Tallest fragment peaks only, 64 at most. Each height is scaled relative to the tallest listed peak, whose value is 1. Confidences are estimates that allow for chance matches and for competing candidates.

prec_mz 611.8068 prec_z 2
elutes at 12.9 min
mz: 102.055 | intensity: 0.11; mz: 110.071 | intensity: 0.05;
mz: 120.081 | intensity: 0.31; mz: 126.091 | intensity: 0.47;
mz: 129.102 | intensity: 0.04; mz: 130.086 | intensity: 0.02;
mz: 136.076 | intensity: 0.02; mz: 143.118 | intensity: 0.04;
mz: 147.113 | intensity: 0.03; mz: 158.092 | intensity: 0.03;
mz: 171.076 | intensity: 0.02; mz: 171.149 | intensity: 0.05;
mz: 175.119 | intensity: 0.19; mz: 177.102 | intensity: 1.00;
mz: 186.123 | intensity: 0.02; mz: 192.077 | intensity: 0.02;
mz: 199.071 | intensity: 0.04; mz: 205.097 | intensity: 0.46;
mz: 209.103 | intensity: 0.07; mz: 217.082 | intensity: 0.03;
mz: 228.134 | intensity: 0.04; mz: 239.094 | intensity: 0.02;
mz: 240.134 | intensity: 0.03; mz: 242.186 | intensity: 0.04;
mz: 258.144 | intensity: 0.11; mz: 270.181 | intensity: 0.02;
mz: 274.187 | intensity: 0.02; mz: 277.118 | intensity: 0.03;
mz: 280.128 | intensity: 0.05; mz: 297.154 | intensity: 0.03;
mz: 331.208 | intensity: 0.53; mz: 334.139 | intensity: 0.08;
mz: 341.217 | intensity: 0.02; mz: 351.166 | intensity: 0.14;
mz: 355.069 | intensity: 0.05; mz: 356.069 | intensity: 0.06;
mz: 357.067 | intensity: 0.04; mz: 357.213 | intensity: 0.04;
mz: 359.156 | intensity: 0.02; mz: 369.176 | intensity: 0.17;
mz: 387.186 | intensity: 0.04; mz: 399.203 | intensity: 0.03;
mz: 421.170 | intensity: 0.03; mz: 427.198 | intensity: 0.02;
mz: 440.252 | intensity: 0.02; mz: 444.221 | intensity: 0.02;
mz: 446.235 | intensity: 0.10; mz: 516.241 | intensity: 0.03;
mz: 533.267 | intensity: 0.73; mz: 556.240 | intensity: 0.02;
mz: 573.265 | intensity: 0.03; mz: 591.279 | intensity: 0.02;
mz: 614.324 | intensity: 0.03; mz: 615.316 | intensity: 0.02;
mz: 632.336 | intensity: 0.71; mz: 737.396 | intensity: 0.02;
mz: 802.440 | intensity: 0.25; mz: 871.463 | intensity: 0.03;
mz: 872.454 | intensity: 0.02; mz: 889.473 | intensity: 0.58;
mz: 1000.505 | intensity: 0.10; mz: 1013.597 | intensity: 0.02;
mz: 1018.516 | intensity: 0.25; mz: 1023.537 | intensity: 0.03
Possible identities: {"GFESK(+42.01)VSDGVR": "99%"}
PTMs: acetylation on K5; Molecular formula: C52H83N15O19; Mass error: +0.1 ppm; Share of listed intensity explained: 87%; Bond coverage: 9 of 10; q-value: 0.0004; Neutral mass: 1221.599 Da; Order taken from the database: G1-F2
Interpreted peaks: 177.102: a2, 533.267: y5, 632.336: y6, 889.473: y8, 331.208: y3, 126.091: imm. K(ac)-NH3, 205.097: b2, 120.081: imm. F, 802.440: y7, 1018.516: y9, 175.119: y1, 369.176: ESK(+42.01)-H2O internal, 102.055: imm. E, 258.144: SK(+42.01) internal, 1000.505: y9-H2O, 446.235: y4, 334.139: b3, 387.186: ESK(+42.01) internal, 143.118: imm. K(ac), 199.071: ES-H2O internal, 242.186: K(+42.01)V-CO internal, 357.213: SK(+42.01)V internal, 240.134: SK(+42.01)-H2O internal, 277.118: FE internal, 871.463: y8-H2O, 573.265: b5-H2O, 158.092: y1-NH3, 421.170: b4, 516.241: y5-NH3, 217.082: ES internal, 614.324: y6-H2O, 274.187: y2, 359.156: VSDG internal, 270.181: K(+42.01)V internal, 591.279: b5

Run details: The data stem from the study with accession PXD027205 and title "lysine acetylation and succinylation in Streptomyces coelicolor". Sample: Streptomyces coelicolor. Sample details: strain: M145; material: mycelium cells; medium: TSB with 50 mM glucose; time: log phase, 2 days. For digestion, trypsin was used. Run on Q Exactive HF-X, fragmented with HCD.